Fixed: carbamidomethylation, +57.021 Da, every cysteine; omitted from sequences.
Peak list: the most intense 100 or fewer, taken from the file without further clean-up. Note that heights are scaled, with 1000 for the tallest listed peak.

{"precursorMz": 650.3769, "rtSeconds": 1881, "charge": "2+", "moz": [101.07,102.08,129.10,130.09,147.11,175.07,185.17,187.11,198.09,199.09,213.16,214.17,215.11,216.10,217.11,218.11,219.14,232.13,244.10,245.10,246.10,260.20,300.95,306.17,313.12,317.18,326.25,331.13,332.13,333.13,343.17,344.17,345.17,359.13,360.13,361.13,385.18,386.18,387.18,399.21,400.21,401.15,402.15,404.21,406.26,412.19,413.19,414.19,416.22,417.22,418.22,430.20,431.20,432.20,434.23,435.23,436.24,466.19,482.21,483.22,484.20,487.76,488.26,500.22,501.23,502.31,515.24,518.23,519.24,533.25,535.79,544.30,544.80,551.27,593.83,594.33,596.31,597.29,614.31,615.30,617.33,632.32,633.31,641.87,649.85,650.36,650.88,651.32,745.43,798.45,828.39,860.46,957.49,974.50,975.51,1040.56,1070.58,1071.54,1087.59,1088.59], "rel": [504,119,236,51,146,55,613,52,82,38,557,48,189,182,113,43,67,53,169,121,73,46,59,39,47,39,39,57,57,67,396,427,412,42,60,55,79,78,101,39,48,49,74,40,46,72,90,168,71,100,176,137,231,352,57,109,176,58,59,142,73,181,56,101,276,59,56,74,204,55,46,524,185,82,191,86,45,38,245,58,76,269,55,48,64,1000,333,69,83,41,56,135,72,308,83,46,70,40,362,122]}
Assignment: IVINDKDQNLK
Confidence: very strong, 99%
Modified residues: none
Elemental formula: C56H98N16O19
Monoisotopic mass: 1298.7194 Da
Matched intensity: 39%
Backbone bonds with an ion: 9 of 10
Measured neutral mass: 1298.739 Da
Marked peaks:
147.11,y1
260.20,y2
502.31,y4
617.33,y5
745.43,y6
860.46,y7
974.50,y8
487.76,y8++
1087.59,y9
544.30,y9++
593.83,y10++
213.16,b2
326.25,b3
798.45,b7
1040.56,b9
129.10,y1-H2O
130.09,y1-NH3
957.49,y8-NH3
535.79,y9-NH3++
185.17,a2
641.87,parent-NH3++
343.17,internal-IND
101.07,immonium Q
102.08,immonium Q isotope
214.17,b2 isotope
488.26,y8++ isotope
544.80,y9++ isotope
594.33,y10++ isotope
975.51,y8 isotope
1088.59,y9 isotope

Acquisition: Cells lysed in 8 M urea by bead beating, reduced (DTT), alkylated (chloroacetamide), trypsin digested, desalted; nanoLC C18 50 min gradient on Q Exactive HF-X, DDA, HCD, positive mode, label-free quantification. Conditions of this sample: material: bacterial cells; medium: meat simulation medium; time: exponential growth phase. The protease used was trypsin. The mass spectrometer used was Q Exactive HF-X, with HCD as the fragmentation method.